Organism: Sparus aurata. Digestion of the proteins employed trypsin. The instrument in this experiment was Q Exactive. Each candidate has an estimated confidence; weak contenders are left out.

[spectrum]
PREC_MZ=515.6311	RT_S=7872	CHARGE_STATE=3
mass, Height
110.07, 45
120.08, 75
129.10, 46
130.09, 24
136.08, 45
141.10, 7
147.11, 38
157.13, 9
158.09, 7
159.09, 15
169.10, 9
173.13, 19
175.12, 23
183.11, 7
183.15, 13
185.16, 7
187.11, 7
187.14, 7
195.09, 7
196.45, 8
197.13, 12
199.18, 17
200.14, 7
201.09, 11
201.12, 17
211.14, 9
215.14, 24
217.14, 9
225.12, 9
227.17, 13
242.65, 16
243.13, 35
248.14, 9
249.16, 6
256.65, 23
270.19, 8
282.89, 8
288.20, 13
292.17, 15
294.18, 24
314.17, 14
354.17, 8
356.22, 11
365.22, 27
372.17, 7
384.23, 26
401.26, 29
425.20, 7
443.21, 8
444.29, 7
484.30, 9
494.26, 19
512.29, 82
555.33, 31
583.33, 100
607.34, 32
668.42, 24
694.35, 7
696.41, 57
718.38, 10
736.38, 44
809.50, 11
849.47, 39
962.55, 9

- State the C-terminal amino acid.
  K, that is, lysine.

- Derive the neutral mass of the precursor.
  From (m/z − 1.00728) × 3 we get 1543.871 Da.

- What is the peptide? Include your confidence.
  RLNQALLEIEAFK
Probability: 99%
Other contenders: n/a

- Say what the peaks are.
  120.08 = Imm-F, 129.10 = y1-H2O, 130.09 = y1-NH3, 147.11 = y1, 183.11 = y3(2+), 199.18 = internal-LL-CO, 201.09 = internal-EA, 215.14 = internal-LE-CO, 225.12 = internal-LE-H2O, 227.17 = internal-LL, 243.13 = internal-LE, 248.14 = b4-NH3(2+), 256.65 = b4(2+), 270.19 = b2, 292.17 = b5(2+), 294.18 = y2, 314.17 = internal-IEA, 354.17 = internal-EIE-H2O, 356.22 = internal-LLE, 365.22 = y3, 372.17 = internal-EIE, 384.23 = b3, 443.21 = internal-EIEA, 484.30 = a4, 494.26 = y4, 512.29 = b4, 555.33 = a5, 583.33 = b5, 607.34 = y5, 668.42 = a6, 696.41 = b6, 718.38 = y6-H2O, 736.38 = y6, 809.50 = b7, 849.47 = y7, 962.55 = y8

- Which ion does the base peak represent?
  The peak at m/z 583.33 belongs to b5, i.e. the first 5 residues (RLNQA), charge 1+.